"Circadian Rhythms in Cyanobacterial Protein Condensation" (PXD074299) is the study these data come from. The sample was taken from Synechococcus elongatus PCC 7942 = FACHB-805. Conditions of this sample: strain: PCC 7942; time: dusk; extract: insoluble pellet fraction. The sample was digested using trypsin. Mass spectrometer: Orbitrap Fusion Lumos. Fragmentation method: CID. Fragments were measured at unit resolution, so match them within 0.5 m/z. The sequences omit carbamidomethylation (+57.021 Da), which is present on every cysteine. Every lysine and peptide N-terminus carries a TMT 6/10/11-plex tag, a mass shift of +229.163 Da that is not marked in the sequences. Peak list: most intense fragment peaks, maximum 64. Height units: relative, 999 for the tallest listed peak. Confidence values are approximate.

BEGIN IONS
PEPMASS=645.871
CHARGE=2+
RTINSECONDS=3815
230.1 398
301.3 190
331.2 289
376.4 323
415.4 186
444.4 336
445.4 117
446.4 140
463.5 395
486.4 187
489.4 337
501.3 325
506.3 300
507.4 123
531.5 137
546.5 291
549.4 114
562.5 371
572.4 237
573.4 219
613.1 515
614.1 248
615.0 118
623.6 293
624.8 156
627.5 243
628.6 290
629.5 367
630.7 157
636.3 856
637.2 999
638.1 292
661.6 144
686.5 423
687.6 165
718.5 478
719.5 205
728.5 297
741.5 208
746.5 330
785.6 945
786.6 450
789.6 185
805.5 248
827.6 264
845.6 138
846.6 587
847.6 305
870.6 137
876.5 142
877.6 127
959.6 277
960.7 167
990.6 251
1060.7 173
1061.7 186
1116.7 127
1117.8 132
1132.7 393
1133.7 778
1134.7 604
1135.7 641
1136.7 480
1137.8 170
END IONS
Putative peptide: ANASLVPAYR (0.99)
Mods: only the fixed ones | Cleavages seen: 7 of 9 | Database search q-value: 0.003 | Protein match: phosphoglucomutase (alpha-D-glucose-1,6-bisphosphate-dependent) (Synpcc7942_0156, Q31RY1) | Organism: Synechococcus elongatus
Identified fragments: precursor-H2O++ 637.2; b6+ 785.6; y6+ 718.5; b6+ isotope 786.6; b5+ 686.5; y4+ 506.3; y9+ 990.6; y7+ 805.5; y6+ isotope 719.5; b1+ 301.3; b3+ 486.4; b2+ 415.4; b5+ isotope 687.6; y8+ 876.5; b9+ 1116.7; y4+ isotope 507.4